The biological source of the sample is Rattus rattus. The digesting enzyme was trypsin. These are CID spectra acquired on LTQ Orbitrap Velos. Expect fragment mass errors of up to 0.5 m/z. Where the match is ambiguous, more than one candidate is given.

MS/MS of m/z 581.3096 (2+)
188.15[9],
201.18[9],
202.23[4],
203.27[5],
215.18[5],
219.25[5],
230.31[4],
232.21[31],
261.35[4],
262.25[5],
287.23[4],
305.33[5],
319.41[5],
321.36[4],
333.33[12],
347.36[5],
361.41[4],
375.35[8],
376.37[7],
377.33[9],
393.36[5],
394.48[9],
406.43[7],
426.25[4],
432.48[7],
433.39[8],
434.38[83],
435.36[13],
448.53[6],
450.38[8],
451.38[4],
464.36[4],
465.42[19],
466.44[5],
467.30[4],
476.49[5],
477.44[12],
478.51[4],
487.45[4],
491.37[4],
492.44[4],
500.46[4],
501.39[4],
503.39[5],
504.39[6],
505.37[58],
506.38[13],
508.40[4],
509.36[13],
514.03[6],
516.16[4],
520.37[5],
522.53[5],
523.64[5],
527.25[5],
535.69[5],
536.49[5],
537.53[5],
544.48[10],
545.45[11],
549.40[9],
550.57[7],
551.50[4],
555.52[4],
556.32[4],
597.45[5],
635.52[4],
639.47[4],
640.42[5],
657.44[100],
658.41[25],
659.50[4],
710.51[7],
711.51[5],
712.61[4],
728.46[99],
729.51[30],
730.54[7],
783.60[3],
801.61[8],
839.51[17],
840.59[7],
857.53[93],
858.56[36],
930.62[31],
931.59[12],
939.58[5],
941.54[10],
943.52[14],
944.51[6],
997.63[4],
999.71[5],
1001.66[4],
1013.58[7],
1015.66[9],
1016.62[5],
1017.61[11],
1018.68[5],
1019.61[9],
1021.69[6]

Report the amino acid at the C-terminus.
R = arginine.

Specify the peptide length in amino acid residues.
9 residues.

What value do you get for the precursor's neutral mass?
The neutral mass is 1160.605 Da, from (m/z − 1.00728) × 2.

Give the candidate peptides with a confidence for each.
1. (itraq8)-EAPGAAEGR	confident

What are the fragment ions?
y2: 232.21
y3: 361.41
y5: 503.39
y7: 657.44
y8: 728.46
b1: 434.38
b2: 505.37
b4: 659.50
b5: 730.54
b6: 801.61
b7: 930.62
y2-17: 215.18
y7-18: 639.47
y7-17: 640.42
y8-18: 710.51
b2-18: 487.45
b6-18: 783.60
a1: 406.43
a2: 477.44
b1 13C: 435.36
b2 13C: 506.38
y7 13C: 658.41
y8 13C: 729.51
b7 13C: 931.59

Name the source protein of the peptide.
Solute carrier family 12 member 9 (Slc12a9, Q66HR0, Rattus norvegicus), residues 776 to 784.

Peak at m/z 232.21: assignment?
m/z 232.21: y2, the last 2 residues (GR), charge 1+.

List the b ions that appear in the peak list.
b1, b2, b4, b5, b6 and b7.